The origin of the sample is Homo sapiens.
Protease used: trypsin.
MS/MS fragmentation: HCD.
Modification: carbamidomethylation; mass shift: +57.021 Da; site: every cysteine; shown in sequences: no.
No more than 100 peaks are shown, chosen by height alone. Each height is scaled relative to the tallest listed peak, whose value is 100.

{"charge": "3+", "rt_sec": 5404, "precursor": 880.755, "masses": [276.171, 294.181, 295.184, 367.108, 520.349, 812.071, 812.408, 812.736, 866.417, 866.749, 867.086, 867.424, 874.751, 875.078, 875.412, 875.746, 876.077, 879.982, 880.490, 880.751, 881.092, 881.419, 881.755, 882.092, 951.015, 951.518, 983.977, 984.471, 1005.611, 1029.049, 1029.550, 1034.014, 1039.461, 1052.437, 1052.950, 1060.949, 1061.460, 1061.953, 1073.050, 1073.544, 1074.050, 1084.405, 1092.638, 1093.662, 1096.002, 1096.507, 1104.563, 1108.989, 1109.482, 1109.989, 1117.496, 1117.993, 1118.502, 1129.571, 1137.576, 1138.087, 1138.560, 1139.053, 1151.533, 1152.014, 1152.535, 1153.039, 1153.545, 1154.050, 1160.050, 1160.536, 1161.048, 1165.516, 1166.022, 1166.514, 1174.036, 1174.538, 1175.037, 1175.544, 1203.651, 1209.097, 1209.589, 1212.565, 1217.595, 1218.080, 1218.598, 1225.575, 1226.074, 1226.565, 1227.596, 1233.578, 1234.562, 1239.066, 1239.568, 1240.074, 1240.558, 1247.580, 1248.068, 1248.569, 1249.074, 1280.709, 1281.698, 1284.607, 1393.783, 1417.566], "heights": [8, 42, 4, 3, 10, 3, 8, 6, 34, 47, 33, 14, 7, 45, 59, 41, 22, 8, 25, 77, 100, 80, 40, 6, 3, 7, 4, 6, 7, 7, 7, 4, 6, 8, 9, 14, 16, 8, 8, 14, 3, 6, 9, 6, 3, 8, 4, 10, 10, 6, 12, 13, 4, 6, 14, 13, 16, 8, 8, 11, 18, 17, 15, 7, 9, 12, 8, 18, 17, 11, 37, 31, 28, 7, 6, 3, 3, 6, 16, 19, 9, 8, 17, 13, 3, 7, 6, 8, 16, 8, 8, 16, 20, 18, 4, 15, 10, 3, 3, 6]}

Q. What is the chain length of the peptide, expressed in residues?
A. Residue count: 21.

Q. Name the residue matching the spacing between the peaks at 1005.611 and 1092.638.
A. A gap of 87.027 fits serine (S), residue mass 87.032.

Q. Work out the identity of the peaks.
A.
m/z 294.181: y2+
m/z 520.349: y4+
m/z 1005.611: y8+
m/z 1092.638: y9+
m/z 1280.709: y11+
m/z 1393.783: y12+
m/z 951.015: y16++
m/z 1073.050: y18++
m/z 1137.576: y19++
m/z 1217.595: y20++
m/z 367.108: b2+
m/z 1084.405: b8+
m/z 1417.566: b11+
m/z 1060.949: b17++
m/z 1117.496: b18++
m/z 1174.036: b19++
m/z 1247.580: b20++
m/z 276.171: y2-H2O+
m/z 1209.097: y20-NH3++
m/z 1052.437: b17-NH3++
m/z 1108.989: b18-NH3++
m/z 1165.516: b19-NH3++
m/z 1239.066: b20-NH3++
m/z 874.751: p-H2O+++
m/z 875.078: p-NH3+++
m/z 880.751: p+++
m/z 295.184: y2+ iso1
m/z 875.412: p-NH3+++ iso1
m/z 875.746: p-NH3+++ iso2
m/z 876.077: p-NH3+++ iso3
m/z 881.092: p+++ iso1
m/z 881.419: p+++ iso2
m/z 881.755: p+++ iso3
m/z 951.518: y16++ iso1
m/z 1073.544: y18++ iso1
m/z 1074.050: y18++ iso2
m/z 1109.482: b18-NH3++ iso1
m/z 1109.989: b18-NH3++ iso2
m/z 1117.993: b18++ iso1
m/z 1118.502: b18++ iso2
m/z 1138.087: y19++ iso1
m/z 1166.022: b19-NH3++ iso1
m/z 1166.514: b19-NH3++ iso2
m/z 1174.538: b19++ iso1
m/z 1175.037: b19++ iso2
m/z 1175.544: b19++ iso3
m/z 1209.589: y20-NH3++ iso1
m/z 1239.568: b20-NH3++ iso1
m/z 1240.074: b20-NH3++ iso2

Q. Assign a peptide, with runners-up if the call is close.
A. [+43.0058]-YCEDESRTYLGMSTLRDLIFK, probability 99%

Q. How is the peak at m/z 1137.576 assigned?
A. Identity of m/z 1137.576: y19++ - the last 19 residues (EDESRTYLGMSTLRDLIFK), charge 2+.